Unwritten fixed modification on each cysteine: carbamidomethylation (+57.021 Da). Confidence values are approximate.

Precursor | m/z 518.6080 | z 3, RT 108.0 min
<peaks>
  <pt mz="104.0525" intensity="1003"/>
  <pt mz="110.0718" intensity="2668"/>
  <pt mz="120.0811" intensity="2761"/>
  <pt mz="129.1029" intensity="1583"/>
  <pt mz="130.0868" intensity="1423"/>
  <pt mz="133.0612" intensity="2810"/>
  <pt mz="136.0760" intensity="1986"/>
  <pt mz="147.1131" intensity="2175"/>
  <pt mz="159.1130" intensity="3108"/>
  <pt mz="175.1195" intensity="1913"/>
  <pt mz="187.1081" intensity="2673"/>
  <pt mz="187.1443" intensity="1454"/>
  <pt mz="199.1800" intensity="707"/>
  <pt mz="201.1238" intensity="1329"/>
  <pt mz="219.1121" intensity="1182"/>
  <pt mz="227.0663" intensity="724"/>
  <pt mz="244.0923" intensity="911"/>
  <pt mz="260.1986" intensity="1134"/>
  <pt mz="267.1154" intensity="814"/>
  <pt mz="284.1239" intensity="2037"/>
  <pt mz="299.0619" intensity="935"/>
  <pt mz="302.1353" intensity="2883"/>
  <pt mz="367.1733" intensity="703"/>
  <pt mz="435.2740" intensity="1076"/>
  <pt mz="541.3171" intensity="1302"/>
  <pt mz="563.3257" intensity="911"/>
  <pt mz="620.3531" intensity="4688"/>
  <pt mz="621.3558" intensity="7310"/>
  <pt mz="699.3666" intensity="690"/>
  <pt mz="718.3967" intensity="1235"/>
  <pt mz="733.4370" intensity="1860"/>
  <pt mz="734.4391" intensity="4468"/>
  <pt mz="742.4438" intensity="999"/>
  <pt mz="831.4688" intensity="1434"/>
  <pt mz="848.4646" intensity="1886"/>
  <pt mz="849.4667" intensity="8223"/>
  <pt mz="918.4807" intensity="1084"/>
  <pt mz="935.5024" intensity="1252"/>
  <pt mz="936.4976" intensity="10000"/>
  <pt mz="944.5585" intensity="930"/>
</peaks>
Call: DQTQHILNNMVIK
Probability correct: 0.99
Modified residues: none
Matched intensity: 19%
Cleavages seen: 7 of 12
Source protein: Alpha-mannosidase (MAN2A1, A0A8V0Y7C8)
Position in protein: 192-204
Organism: Gallus gallus
Residues whose order the peaks leave open: D1-Q2, T3-Q4, N8-V11
Assigned peaks:
mz,ion
147.1131,y1+
260.1986,y2+
718.3967,y6+
831.4688,y7+
944.5585,y8+
541.3171,y9++
244.0923,b2+
129.1029,y1-H2O+
130.0868,y1-NH3+
227.0663,b2-NH3+
104.0525,imm M
110.0718,imm H
Likely co-fragmented peptide: VSDLGQFIR (2+, m/z 517.79): y1+ 175.1195, b2+ 187.1081, b3+ 302.1353, y3+ 435.2740, y5+ 620.3531, y6+ 733.4370, y7+ 848.4646, y8+ 935.5024

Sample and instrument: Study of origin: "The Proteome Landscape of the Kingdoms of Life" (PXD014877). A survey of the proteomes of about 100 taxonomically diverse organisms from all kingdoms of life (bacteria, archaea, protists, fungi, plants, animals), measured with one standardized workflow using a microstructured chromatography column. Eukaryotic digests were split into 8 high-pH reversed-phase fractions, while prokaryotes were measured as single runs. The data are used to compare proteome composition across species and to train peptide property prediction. The sample: organism: Gallus gallus; fraction: high-pH fraction 7. The digesting enzyme was trypsin. The measurements used Q Exactive as the mass spectrometer and HCD for fragmentation.